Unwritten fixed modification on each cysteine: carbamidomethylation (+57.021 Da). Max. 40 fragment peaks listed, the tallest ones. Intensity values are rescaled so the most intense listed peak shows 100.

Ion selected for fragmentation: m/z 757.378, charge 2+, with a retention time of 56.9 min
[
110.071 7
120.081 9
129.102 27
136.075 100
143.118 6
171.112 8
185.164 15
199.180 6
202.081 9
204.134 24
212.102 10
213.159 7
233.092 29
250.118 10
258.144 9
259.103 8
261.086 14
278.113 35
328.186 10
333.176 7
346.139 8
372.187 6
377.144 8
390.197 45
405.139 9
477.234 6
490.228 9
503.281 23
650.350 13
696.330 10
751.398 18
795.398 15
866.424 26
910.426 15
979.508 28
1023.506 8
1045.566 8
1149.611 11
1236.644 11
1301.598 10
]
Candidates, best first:
1) YNSGLLDTFIGEGK (confidence 99%)
Theoretical neutral mass: 1512.7460 Da
Share of listed intensity explained: 73%
Cleavages seen: 10 of 13
From protein: UTP--glucose-1-phosphate uridylyltransferase (UGP2, Q16851)
Residues: 231-244
Organism: Homo sapiens
Precursor neutral mass: 1512.741 Da
Stretches of unproven order: Y1-N2, G4-L5, G13-K14
Ions assigned:
[
110.071 7 <none>
120.081 9 <imm F>
129.102 27 <y1-H2O>
136.075 100 <imm Y>
143.118 6 <int(GL-CO)>
171.112 8 <int(GL)>
185.164 15 <none>
199.180 6 <none>
202.081 9 <int(NS)>
204.134 24 <y2>
212.102 10 <none>
213.159 7 <none>
233.092 29 <none>
250.118 10 <a2>
258.144 9 <int(SGL)>
259.103 8 <int(NSG)>
261.086 14 <b2-NH3>
278.113 35 <b2>
328.186 10 <none>
333.176 7 <y3>
346.139 8 <none>
372.187 6 <y4-H2O>
377.144 8 <none>
390.197 45 <y4>
405.139 9 <b4-NH3>
477.234 6 <int(LDTF)>
490.228 9 <none>
503.281 23 <y5>
650.350 13 <y6>
696.330 10 <none>
751.398 18 <y7>
795.398 15 <none>
866.424 26 <y8>
910.426 15 <none>
979.508 28 <y9>
1023.506 8 <none>
1045.566 8 <none>
1149.611 11 <y11>
1236.644 11 <y12>
1301.598 10 <none>
]

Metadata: Sample: Homo sapiens. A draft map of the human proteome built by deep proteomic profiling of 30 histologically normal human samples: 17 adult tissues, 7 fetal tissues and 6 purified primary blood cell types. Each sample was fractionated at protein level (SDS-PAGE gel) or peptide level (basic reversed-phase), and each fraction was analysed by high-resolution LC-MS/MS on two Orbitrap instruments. Sample conditions: clinical group: histologically normal; time: adult; material: liver; extract: basic reversed-phase peptide fractionation; method: basic reversed-phase fractionation, LTQ Orbitrap Velos; fraction: 17. Fragmented using HCD.